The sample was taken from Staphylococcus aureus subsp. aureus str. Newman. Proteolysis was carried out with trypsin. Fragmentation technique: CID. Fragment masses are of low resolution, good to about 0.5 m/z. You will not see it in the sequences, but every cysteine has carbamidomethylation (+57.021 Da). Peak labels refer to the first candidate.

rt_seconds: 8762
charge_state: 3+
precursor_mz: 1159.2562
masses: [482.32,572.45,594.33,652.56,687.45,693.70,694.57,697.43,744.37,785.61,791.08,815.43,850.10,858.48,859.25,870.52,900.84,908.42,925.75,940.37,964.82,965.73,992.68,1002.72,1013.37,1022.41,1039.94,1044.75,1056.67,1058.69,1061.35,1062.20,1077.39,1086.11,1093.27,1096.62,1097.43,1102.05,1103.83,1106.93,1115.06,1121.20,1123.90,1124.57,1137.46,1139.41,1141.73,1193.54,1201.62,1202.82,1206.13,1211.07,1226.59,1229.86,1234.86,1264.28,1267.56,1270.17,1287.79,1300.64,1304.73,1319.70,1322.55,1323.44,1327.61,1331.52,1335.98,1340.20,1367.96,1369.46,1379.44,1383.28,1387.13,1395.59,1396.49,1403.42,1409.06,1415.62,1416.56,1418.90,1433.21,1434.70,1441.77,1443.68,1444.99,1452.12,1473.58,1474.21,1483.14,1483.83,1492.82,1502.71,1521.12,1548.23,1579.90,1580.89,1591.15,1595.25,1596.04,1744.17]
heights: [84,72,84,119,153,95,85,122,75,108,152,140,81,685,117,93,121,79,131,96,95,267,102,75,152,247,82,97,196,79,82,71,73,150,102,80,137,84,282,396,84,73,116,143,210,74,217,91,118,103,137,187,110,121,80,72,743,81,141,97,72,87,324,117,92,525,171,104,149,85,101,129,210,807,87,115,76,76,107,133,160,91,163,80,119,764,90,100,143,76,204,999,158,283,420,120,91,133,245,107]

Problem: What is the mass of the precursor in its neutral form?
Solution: M = (m/z − 1.00728) × 3 = 3474.747 Da.

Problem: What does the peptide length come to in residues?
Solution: Number of residues: 29.

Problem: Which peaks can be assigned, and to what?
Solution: 1579.90 [y13], 858.48 [y14++ +K(+8.01)], 965.73 [y16++ +TI], 1022.41 [y17++ +L], 1103.83 [y18++ +Y], 1211.07 [y20++ +VD], 1267.56 [y21++ +L], 1331.52 [y22++ +Q], 1395.59 [y23++ +Q], 1452.12 [y24++ +L], 1502.71 [y25++ +T], 687.45 [b6], 815.43 [b7 +Q], 1056.67 [b9 +QL], 572.45 [y5-NH3], 1304.73 [y11-H2O], 1580.89 [y13 13C]

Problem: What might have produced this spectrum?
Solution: NGDWTLQQLVDYLTIK(+8.01)PCETFNLEYGTLK(+8.01)
Match confidence: almost certain

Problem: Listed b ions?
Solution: b6, b7 and b9.

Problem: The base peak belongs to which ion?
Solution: Peak m/z 1502.71 -> y25++: the last 25 residues (TLQQLVDYLTIKPCETFNLEYGTLK), charge 2+.

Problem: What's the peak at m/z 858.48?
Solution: What appears at m/z 858.48 is y14++, namely the last 14 residues (KPCETFNLEYGTLK), charge 2+.

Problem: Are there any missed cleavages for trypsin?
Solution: None present.